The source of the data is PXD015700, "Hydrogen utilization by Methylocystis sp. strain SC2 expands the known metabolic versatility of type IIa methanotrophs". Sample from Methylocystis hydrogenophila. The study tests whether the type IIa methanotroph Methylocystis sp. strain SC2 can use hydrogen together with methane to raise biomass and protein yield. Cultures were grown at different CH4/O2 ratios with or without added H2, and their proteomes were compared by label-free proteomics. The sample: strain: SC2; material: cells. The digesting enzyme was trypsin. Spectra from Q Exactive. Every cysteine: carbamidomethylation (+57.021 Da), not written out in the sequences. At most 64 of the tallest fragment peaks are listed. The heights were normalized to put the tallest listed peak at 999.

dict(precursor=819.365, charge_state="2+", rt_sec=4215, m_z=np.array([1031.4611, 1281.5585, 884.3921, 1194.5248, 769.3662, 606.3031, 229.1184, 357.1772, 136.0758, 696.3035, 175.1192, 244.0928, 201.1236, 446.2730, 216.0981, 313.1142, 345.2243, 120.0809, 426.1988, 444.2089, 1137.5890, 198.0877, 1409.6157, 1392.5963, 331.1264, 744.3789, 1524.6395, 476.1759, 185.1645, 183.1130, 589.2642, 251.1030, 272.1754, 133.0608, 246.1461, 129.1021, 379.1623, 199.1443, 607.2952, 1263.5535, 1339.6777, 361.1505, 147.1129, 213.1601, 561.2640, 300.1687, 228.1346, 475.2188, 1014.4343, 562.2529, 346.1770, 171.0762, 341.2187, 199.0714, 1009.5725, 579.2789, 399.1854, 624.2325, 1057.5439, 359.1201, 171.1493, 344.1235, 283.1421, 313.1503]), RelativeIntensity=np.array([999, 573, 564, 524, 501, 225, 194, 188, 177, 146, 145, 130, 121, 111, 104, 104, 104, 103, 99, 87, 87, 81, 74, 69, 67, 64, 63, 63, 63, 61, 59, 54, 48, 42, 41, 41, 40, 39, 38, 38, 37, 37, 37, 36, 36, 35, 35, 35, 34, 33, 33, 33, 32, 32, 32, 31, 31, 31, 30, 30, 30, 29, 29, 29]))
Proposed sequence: LDQSYFDYCTGLR
Reliability: 0.99
Modifications: only the fixed ones
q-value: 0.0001
Measured neutral mass: 1636.715 Da
Assignments:
imm F: 120.0809
imm Y: 136.0758
y1: 175.1192
int(QS-H2O): 198.0877
a2: 201.1236
int(QS): 216.0981
b2: 229.1184
int(DQ): 244.0928
int(SY): 251.1030
int(DQS-H2O): 313.1142
int(DQS): 331.1264
y3: 345.2243
b3: 357.1772
int(QSY-H2O): 361.1505
int(QSY): 379.1623
b4-H2O: 426.1988
b4: 444.2089
y4: 446.2730
b5-H2O: 589.2642
y5: 606.3031
y11-H2O^2: 696.3035
y6: 769.3662
y7: 884.3921
y8: 1031.4611
y9: 1194.5248
y10-H2O: 1263.5535
y10: 1281.5585
y11-NH3: 1392.5963
y11: 1409.6157
y12: 1524.6395